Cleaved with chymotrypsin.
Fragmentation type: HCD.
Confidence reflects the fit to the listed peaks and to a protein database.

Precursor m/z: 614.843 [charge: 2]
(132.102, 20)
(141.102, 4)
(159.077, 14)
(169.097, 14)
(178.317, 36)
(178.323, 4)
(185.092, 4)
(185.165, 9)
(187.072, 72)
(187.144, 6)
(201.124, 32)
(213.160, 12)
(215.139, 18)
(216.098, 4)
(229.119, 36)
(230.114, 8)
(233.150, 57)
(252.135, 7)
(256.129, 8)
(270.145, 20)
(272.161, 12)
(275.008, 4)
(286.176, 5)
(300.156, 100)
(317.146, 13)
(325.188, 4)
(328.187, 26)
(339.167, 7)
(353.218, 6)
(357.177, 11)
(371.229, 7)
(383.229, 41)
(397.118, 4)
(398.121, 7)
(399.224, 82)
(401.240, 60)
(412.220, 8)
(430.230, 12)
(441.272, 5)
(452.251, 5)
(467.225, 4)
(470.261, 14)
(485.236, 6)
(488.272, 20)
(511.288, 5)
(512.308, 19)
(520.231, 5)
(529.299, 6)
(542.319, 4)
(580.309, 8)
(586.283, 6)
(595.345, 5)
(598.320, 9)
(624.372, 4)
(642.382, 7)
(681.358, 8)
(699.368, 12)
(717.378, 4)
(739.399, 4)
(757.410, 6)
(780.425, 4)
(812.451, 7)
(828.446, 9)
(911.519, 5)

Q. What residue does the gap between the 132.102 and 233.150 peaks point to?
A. With a residue mass of 101.048, threonine (T) matches the gap of 101.048.

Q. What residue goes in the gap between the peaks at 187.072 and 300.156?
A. A residue mass of 113.084, that of leucine or isoleucine (L/I), matches the observed gap of 113.084.

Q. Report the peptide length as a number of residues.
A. Number of residues: 12.

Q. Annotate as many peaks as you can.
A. 132.102 -> y1, 233.150 -> y2, 401.240 -> y4, 488.272 -> y5, 717.378 -> y7, 187.072 -> b2, 300.156 -> b3, 399.224 -> b4, 512.308 -> b5, 828.446 -> b8, 215.139 -> y2-18, 286.176 -> y3-18, 383.229 -> y4-18, 470.261 -> y5-18, 598.320 -> y6-18, 699.368 -> y7-18, 812.451 -> y8-18, 911.519 -> y9-18, 595.345 -> b6-18, 159.077 -> a2, 272.161 -> a3, 371.229 -> a4, 141.102 -> int(PA-28), 169.097 -> int(PA), 185.092 -> int(SP), 185.165 -> int(IV-28), 213.160 -> int(IV), 216.098 -> int(QS), 230.114 -> int(TQ), 252.135 -> int(PAT-18), 256.129 -> int(SPA), 270.145 -> int(PAT), 317.146 -> int(TQS), 357.177 -> int(SPAT), 430.230 -> int(LTQS)

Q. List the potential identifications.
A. GEIVLTQSPATL
Probability: 0.99

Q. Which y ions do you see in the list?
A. y1, y2, y4, y5 and y7.

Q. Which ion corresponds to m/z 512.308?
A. Assignment for m/z 512.308: b5, i.e. the first 5 residues (GEIVL), charge 1+.

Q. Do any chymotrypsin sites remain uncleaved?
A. 1, on the C-terminal side of L5.